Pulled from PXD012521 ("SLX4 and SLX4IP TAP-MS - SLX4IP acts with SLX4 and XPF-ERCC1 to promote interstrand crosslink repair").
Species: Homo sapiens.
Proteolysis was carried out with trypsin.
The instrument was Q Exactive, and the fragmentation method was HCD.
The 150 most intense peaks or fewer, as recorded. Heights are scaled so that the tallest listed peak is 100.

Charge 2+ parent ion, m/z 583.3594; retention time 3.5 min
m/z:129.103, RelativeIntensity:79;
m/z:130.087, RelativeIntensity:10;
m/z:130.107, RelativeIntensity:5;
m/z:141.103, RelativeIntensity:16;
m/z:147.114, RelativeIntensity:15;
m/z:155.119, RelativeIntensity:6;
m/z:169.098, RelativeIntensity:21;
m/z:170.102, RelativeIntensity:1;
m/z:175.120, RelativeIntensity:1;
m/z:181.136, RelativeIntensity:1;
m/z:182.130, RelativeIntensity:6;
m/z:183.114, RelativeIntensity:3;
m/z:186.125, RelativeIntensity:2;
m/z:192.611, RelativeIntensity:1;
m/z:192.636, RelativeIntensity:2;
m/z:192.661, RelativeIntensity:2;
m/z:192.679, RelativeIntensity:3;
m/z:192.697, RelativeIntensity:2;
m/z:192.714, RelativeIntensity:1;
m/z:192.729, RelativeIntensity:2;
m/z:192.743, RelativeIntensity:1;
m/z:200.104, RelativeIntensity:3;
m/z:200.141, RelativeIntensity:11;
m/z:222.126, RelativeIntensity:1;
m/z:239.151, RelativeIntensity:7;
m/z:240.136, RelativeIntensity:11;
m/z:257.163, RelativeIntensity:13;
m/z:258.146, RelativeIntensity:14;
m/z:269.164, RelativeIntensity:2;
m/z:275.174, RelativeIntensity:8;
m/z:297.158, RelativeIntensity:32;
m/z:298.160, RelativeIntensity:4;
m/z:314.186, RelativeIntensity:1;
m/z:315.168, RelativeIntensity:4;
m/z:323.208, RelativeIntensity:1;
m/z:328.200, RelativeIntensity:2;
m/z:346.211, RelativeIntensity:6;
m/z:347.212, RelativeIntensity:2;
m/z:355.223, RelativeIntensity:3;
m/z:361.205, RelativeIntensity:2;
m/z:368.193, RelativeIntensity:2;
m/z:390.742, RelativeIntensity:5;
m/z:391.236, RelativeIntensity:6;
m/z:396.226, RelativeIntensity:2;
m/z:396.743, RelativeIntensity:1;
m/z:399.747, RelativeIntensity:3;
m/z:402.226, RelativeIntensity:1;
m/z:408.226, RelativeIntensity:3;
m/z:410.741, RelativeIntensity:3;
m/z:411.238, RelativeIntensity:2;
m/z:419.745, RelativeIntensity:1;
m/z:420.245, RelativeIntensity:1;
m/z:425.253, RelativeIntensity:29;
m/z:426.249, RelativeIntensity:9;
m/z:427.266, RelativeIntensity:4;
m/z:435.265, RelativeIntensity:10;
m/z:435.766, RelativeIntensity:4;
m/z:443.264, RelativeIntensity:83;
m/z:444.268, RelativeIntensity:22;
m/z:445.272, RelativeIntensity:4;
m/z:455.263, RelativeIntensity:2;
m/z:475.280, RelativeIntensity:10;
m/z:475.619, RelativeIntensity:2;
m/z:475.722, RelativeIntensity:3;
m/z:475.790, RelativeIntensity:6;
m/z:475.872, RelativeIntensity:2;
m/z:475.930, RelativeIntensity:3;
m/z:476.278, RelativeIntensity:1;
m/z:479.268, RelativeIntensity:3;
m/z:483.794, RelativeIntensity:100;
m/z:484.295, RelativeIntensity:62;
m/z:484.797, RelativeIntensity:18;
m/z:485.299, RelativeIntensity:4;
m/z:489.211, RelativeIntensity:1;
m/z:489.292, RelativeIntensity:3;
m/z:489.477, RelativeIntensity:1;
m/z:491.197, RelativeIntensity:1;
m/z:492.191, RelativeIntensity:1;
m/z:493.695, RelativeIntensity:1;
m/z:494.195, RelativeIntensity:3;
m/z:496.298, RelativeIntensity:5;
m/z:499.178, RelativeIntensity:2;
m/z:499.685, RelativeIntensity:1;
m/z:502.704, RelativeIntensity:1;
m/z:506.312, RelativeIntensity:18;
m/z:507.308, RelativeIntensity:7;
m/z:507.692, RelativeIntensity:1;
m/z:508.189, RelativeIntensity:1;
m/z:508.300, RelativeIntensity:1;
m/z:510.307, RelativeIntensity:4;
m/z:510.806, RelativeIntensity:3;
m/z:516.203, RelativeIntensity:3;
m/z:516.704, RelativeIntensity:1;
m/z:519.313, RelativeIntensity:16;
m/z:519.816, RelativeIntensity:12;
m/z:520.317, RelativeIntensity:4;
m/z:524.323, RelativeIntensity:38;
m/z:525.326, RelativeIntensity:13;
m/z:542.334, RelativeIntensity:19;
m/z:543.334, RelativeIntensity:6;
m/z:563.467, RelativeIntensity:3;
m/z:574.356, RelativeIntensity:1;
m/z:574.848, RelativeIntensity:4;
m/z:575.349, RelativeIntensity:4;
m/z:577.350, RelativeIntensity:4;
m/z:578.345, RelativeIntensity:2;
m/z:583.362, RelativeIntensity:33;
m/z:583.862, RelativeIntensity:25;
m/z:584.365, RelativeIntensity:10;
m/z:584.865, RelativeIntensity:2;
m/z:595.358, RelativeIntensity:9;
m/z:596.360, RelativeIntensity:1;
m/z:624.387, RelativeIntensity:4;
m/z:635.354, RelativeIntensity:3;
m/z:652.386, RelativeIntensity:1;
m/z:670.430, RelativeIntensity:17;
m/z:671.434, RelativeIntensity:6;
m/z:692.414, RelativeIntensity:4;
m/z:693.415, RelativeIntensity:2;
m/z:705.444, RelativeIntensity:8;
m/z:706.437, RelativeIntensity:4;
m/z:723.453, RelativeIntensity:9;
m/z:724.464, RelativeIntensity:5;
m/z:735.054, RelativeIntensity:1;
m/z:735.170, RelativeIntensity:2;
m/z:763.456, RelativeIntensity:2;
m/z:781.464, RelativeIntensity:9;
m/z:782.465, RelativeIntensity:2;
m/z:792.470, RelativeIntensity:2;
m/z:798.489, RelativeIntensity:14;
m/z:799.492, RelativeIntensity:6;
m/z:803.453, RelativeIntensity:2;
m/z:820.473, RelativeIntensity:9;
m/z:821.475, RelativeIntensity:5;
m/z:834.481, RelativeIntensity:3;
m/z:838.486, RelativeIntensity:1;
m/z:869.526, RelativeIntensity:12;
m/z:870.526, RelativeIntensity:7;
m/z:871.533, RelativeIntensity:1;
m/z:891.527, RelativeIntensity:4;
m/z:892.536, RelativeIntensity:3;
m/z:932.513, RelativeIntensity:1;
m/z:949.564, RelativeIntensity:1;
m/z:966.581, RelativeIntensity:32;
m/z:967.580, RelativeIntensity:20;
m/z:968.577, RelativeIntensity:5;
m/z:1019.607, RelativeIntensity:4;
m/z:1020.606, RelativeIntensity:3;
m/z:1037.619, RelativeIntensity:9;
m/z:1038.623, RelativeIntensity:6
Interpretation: KAPAQKVPAQK
Confidence: 0.99
PTMs: none
Molecular formula: C52H92N16O14
Calculated mass: 1164.6979 Da
Mass error: +5.4 ppm
Bond coverage: 10 of 10
Organism: Homo sapiens
Residues the ladder does not order: none
Assigned peaks: 147.11 y1, 275.17 y2, 346.21 y3, 443.26 y4, 542.33 y5, 670.43 y6, 798.49 y7, 399.75 y7(2+), 869.53 y8, 435.27 y8(2+), 966.58 y9, 483.79 y9(2+), 1037.62 y10, 519.31 y10(2+), 200.14 b2, 624.39 b6, 723.45 b7, 1019.61 b10, 510.31 b10(2+), 129.10 y1-18, 130.09 y1-17, 257.16 y2-18, 258.15 y2-17, 328.20 y3-18, 425.25 y4-18, 781.46 y7-17, 391.24 y7-17(2+), 475.28 y9-17(2+), 182.13 b2-18, 183.11 b2-17, 479.27 b5-17, 240.14 b5-17(2+), 705.44 b7-18, 574.36 precursor-18(2+), 574.85 precursor-17(2+), 583.36 precursor(2+), 141.10 int AP-28, 169.10 int AP, 200.10 int AQ, 297.16 int PAQ, 368.19 int APAQ, 396.23 int VPAQ, 524.32 int PAQKV, 130.11 y1-18 M+1, 170.10 int AP M+1, 298.16 int PAQ M+1, 347.21 y3 M+1, 435.77 y8(2+) M+1, 444.27 y4 M+1, 445.27 y4 M+2, 484.30 y9(2+) M+1, 484.80 y9(2+) M+2, 485.30 y9(2+) M+3, 510.81 b10(2+) M+1, 519.82 y10(2+) M+1, 520.32 y10(2+) M+2, 525.33 int PAQKV M+1, 543.33 y5 M+1, 575.35 precursor-17(2+) M+1, 583.86 precursor(2+) M+1, 584.37 precursor(2+) M+2, 584.87 precursor(2+) M+3, 671.43 y6 M+1, 782.47 y7-17 M+1, 799.49 y7 M+1, 870.53 y8 M+1, 871.53 y8 M+2, 967.58 y9 M+1, 968.58 y9 M+2, 1020.61 b10 M+1, 1038.62 y10 M+1